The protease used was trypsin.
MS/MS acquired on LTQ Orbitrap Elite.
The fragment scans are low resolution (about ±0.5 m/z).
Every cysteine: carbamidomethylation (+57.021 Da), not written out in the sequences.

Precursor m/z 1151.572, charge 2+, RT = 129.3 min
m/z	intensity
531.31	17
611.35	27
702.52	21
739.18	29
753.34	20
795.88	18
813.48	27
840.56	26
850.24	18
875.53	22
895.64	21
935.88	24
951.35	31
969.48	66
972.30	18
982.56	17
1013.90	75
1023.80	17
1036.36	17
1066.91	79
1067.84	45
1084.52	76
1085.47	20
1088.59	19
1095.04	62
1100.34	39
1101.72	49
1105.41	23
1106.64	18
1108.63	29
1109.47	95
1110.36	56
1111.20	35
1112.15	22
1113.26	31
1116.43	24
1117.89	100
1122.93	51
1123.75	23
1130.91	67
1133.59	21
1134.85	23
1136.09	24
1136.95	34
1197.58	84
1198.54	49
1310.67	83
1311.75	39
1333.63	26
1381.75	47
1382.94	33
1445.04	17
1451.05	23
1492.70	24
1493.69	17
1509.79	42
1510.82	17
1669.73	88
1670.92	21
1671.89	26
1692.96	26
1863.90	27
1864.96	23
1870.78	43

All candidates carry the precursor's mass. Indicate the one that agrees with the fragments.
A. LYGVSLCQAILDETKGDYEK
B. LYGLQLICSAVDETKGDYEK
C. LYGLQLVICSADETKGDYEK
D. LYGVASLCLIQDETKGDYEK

LYGVSLCQAILDETKGDYEK, listed as A.

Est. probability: 99%
What each peak is:
1669.73 y14
1197.58 y10
1310.67 y11
1084.52 y9
1013.90 y18++ or b18++
969.48 y8
1095.04 y19++
1198.54 y10 iso1
1381.75 y12
1509.79 y13
1311.75 y11 iso1
1382.94 y12 iso1
1863.90 b17
611.35 y5
1333.63 b12
840.56 y7
1492.70 y13-NH3
1864.96 b17 iso1
1670.92 y14 iso1
1085.47 y9 iso1
1088.59 b10-NH3
1493.69 y13-NH3 iso1
1510.82 y13 iso1